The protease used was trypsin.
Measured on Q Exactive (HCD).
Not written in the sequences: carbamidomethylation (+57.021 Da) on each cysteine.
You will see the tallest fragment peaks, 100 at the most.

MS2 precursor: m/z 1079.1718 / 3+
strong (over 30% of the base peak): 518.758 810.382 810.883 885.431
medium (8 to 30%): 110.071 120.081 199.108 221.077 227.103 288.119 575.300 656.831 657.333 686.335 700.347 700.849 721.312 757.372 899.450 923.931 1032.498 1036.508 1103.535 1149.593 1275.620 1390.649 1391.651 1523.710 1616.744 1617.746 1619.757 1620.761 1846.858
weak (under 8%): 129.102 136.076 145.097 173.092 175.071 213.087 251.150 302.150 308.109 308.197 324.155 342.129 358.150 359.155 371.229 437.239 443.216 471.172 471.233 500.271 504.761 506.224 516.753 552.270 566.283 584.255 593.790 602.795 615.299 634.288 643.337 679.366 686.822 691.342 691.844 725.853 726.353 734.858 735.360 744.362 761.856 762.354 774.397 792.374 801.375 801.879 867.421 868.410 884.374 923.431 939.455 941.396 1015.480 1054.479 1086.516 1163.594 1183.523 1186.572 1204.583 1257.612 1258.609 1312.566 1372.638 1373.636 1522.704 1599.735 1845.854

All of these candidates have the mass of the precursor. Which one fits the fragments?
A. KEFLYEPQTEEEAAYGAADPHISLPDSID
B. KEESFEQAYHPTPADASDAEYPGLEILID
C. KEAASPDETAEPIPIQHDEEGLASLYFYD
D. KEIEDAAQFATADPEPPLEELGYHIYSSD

KEIEDAAQFATADPEPPLEELGYHIYSSD, option D. A count of matched b and y ions gives 2 for A, 1 for B, 2 for C and 32 for D.

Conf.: 99%
Labelled peaks: 110.071 = imm(H), 120.081 = imm(F), 136.076 = imm(Y), 145.097 = int(AT-CO), 173.092 = int(AT), 175.071 = int(SS), 199.108 = int(PE-CO), 213.087 = int(DP), 221.077 = y2, 227.103 = int(PE), 251.150 = int(HI), 288.119 = int(TAD), 308.109 = y3, 308.197 = int(PPL), 324.155 = int(PEP), 342.129 = int(DPE), 358.150 = int(GYH), 359.155 = int(ATAD), 371.229 = b3, 437.239 = int(EPPL), 443.216 = b8^2, 471.172 = y4, 471.233 = int(LGYH), 500.271 = b4, 516.753 = b9^2, 552.270 = b10^2, 566.283 = int(PPLEE), 584.255 = y5, 593.790 = b11-H2O^2, 602.795 = b11^2, 615.299 = b5, 679.366 = int(PPLEEL), 686.335 = b6, 686.822 = b13-H2O^2, 721.312 = y6, 757.372 = b7, 761.856 = y13^2, 762.354 = y13^2+i, 801.375 = y14-H2O^2, 801.879 = y14-H2O^2+i, 810.382 = y14^2, 810.883 = y14^2+i, 867.421 = b8-H2O, 868.410 = b8-NH3, 884.374 = y7, 885.431 = b8, 923.431 = y16^2, 923.931 = y16^2+i, 941.396 = y8, 1015.480 = b9-NH3, 1032.498 = b9, 1054.479 = y9, 1086.516 = b10-NH3, 1103.535 = b10, 1183.523 = y10, 1186.572 = b11-H2O, 1204.583 = b11, 1257.612 = b12-H2O, 1258.609 = b12-H2O+i, 1275.620 = b12, 1312.566 = y11, 1372.638 = b13-H2O, 1373.636 = b13-H2O+i, 1390.649 = b13, 1391.651 = b13+i, 1522.704 = y13, 1523.710 = y13+i, 1616.744 = b15, 1617.746 = b15+i, 1619.757 = y14, 1620.761 = y14+i, 1845.854 = y16, 1846.858 = y16+i